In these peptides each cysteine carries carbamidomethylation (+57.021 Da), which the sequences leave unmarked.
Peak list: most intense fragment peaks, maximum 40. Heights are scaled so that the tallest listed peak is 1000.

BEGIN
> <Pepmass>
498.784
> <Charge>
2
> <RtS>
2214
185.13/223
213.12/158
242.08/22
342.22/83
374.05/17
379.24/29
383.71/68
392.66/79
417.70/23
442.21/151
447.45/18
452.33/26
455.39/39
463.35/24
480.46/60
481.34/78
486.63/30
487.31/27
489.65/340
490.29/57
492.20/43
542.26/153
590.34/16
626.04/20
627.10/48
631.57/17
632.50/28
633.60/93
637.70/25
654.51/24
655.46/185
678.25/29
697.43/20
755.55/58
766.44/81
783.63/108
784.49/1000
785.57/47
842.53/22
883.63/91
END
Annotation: y2 +SK[+8.0142] = 242.08 | y3 +H = 379.24 | y4 +Y = 542.26 | y5 +L = 655.46 | y6 +E = 784.49 | y7 +V = 883.63 | y7²⁺ = 442.21 | b2 +IV = 213.12 | b3 +E = 342.22 | b4 +L = 455.39 | b6 +YH = 755.55 | b7 +S = 842.53 | y6-H2O = 766.44 | a2 = 185.13 | prec-H2O²⁺ = 489.65 | y6+i = 785.57
Best candidate: IVELYHSK[+8.0142] 0.99
Modified residues: a heavy SILAC label on K8
Formula: C40[13C]6H73N9[15N]2O13
Taxon: Staphylococcus aureus
Neutral mass: 995.553 Da

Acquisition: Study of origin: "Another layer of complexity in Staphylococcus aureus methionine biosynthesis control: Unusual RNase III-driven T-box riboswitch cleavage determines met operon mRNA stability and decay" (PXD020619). The sample was taken from Staphylococcus aureus subsp. aureus str. Newman. The digesting enzyme was trypsin. Fragmentation was done with CID. MS2 resolution: low (0.5 m/z tolerance).